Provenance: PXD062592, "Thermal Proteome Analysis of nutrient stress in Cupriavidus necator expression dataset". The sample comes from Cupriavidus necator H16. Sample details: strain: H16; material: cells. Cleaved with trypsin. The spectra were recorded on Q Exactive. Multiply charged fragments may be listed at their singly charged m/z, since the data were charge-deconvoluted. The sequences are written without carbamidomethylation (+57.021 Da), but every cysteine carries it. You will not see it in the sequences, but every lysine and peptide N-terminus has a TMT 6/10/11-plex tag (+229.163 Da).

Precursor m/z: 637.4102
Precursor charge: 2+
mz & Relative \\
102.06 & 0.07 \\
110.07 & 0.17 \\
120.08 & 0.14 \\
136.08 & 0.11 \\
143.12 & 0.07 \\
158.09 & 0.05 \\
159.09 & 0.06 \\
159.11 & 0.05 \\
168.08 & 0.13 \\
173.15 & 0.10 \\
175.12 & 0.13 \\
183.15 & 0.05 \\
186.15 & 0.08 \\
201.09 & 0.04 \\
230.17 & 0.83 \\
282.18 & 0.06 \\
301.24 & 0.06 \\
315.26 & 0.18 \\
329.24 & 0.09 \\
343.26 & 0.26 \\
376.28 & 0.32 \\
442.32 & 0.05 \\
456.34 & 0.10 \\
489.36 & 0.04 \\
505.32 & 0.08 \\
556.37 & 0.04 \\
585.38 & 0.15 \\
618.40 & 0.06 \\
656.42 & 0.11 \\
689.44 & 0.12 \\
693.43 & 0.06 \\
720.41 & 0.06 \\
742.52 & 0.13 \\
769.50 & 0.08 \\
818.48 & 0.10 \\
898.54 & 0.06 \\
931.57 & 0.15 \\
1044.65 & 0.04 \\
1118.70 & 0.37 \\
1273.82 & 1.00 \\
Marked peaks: {"1273.82": "parent", "230.17": "intact tag", "376.28": "y1", "343.26": "b1", "315.26": "a1", "931.57": "y6", "585.38": "b3", "689.44": "y4", "656.42": "b4", "818.48": "y5", "456.34": "b2", "505.32": "y2", "769.50": "b5", "102.06": "immonium E", "618.40": "y3", "898.54": "b6"}
Likeliest peptide: IIEALEK, probability 50% or IIEAIEK, probability 50%